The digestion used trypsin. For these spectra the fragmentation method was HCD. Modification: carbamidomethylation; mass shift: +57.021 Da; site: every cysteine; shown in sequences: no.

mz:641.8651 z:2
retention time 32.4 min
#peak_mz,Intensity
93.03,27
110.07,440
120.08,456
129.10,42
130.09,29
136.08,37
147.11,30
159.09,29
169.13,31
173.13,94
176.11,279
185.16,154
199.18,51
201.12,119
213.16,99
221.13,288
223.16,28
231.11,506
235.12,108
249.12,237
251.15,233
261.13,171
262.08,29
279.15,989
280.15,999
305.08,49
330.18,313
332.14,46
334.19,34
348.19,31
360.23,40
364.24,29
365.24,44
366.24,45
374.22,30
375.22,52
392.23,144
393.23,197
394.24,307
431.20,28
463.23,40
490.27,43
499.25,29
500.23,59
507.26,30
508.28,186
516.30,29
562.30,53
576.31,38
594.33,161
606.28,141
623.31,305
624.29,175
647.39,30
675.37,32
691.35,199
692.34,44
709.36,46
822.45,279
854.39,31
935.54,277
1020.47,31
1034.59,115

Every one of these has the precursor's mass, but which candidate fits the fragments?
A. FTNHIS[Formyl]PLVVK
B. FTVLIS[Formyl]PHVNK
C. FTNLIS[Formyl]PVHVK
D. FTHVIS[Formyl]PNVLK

Choose B, FTVLIS[Formyl]PHVNK. The counts of b and y ions that match are 4 for A, 9 for B, 3 for C and 3 for D.

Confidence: very likely
Matched peaks:
| m/z | ion |
|---|---|
| 147.11 | y1 |
| 360.23 | y3 |
| 594.33 | y5 |
| 709.36 | y6 |
| 822.45 | y7 |
| 935.54 | y8 |
| 1034.59 | y9 |
| 249.12 | b2 |
| 348.19 | b3 |
| 129.10 | y1-H2O |
| 130.09 | y1-NH3 |
| 691.35 | y6-H2O |
| 692.34 | y6-NH3 |
| 231.11 | b2-H2O |
| 330.18 | b3-H2O |
| 221.13 | a2 |
| 334.19 | int(PHV) |
| 463.23 | int(IS[Formyl]PH) |
| 110.07 | Imm-H |
| 120.08 | Imm-F |